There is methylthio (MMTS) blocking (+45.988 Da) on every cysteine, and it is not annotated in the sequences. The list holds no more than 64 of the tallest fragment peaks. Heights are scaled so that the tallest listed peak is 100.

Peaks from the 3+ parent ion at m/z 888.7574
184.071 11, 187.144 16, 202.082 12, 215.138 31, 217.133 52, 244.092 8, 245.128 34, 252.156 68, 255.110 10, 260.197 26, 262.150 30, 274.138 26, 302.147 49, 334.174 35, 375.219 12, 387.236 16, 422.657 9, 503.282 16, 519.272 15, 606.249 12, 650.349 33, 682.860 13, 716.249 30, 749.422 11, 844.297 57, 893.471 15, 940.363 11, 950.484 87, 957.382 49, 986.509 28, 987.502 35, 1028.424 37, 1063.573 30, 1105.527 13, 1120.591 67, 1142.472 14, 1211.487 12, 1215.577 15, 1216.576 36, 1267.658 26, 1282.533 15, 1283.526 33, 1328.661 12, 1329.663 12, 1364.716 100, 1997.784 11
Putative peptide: NTDHCVQLANSAPFGLGGSVFGADIK
Probability: 0.99
PTMs: only the fixed ones
Formula: C115H178N32O37S2
Share of listed intensity explained: 74%
Backbone bonds with an ion: 16 of 25
Protein: Putative aldehyde dehydrogenase-like protein YHR039C (MSC7, P38694)
Position in protein: 507-532
Taxon: Saccharomyces cerevisiae
Residues the ladder does not order: N1-V6, S11-A12, G18-S19, G22-A23, I25-K26
Labelled peaks:
184.071 11 [int NS-H2O], 187.144 16 [?], 202.082 12 [int NS], 215.138 31 [?], 217.133 52 [int PF-CO], 244.092 8 [int GAD], 245.128 34 [int PF], 252.156 68 [?], 255.110 10 [?], 260.197 26 [y2], 262.150 30 [?], 274.138 26 [?], 302.147 49 [int PFG], 334.174 35 [int SVF], 375.219 12 [y3], 387.236 16 [?], 422.657 9 [b7²⁺], 503.282 16 [y5], 519.272 15 [?], 606.249 12 [b11-H2O²⁺], 650.349 33 [y6], 682.860 13 [y14²⁺], 716.249 30 [b6], 749.422 11 [y7], 844.297 57 [b7], 893.471 15 [y9], 940.363 11 [b8-NH3], 950.484 87 [y10], 957.382 49 [b8], 986.509 28 [?], 987.502 35 [?], 1028.424 37 [b9], 1063.573 30 [y11], 1105.527 13 [?], 1120.591 67 [y12], 1142.472 14 [b10], 1211.487 12 [b11-H2O], 1215.577 15 [?], 1216.576 36 [y24-NH3²⁺], 1267.658 26 [y13], 1282.533 15 [b12-H2O], 1283.526 33 [b12-NH3], 1328.661 12 [?], 1329.663 12 [?], 1364.716 100 [y14], 1997.784 11 [?]

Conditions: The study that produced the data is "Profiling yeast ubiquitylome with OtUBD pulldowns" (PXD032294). The sample under study is from Saccharomyces cerevisiae. Recorded for this sample: material: whole cell lysate, affinity pulldown eluate; medium: YPD; time: mid-exponential phase. The digestion used trypsin. MS used: Q Exactive.